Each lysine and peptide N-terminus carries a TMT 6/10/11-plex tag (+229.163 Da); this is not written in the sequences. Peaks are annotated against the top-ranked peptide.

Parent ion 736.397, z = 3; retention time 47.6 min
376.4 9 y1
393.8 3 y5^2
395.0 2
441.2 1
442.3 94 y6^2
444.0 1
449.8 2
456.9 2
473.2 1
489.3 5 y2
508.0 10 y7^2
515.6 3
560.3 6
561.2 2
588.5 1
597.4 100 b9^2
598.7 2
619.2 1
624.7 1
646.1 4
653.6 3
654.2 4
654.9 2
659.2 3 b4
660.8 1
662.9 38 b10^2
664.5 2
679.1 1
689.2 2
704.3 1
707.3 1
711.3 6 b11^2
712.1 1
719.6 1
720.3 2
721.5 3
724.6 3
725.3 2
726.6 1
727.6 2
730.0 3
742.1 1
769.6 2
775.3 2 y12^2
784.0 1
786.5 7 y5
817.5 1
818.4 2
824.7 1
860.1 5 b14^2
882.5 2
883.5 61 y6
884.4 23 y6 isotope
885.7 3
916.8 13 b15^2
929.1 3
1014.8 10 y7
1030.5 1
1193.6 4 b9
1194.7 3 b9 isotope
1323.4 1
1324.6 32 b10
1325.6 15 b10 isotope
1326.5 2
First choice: DSQVGTVNYMPPEAIK - high, 99%
PTMs: only the fixed ones
Chemical formula: C92[13C]8H161N21[15N]2O30S
Bond coverage: 6 of 15
Protein match: Dual specificity protein kinase TTK (TTK, P33981)
Protein's organism: Homo sapiens
Precursor neutral mass: 2206.169 Da

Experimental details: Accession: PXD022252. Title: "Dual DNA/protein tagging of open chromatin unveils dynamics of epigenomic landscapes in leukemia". This one is from Homo sapiens. Sample details: material: nuclear lysate; extract: streptavidin enrichment of biotin-tagged chromatin proteins. Digestion protease: trypsin. Fragmentation: CID; instrument: LTQ Orbitrap. Fragment m/z values are accurate only to about 0.5.